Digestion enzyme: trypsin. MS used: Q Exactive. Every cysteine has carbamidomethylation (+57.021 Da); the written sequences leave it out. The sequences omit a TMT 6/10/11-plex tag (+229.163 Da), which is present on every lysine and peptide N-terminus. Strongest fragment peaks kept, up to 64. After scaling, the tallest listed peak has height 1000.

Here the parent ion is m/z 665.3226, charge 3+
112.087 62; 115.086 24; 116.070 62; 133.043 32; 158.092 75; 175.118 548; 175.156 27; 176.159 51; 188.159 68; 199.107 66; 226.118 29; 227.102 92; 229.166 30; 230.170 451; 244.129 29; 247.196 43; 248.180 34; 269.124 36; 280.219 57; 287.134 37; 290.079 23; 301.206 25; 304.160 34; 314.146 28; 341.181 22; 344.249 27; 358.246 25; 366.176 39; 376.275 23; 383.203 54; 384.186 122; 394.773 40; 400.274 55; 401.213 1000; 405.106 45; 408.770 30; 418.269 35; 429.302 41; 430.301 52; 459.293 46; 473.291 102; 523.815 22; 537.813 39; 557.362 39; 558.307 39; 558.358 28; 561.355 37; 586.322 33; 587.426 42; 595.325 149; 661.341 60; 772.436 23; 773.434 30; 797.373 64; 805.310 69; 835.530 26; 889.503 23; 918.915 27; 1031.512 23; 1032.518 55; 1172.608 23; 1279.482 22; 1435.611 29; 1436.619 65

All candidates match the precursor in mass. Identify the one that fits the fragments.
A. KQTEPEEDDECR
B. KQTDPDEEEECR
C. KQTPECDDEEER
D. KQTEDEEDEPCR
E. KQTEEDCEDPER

The answer is E.

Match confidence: confident, 99%
What each peak is: 175.118 y1, 304.160 y2, 401.213 y3, 805.310 y6, 1279.482 y10, 587.426 b1, 358.246 b2^2+, 408.770 b3^2+, 473.291 b4^2+, 537.813 b5^2+, 595.325 b6^2+, 797.373 b9^2+, 158.092 y1-NH3, 287.134 y2-NH3, 383.203 y3-H2O, 384.186 y3-NH3, 1172.608 b6-NH3, 586.322 b6-H2O^2+, 199.107 int PE-CO, 227.102 int PE, 290.079 int CE, 405.106 int EDC, 112.087 immonium R-NH3, 133.043 immonium C(cam), 230.170 whole tag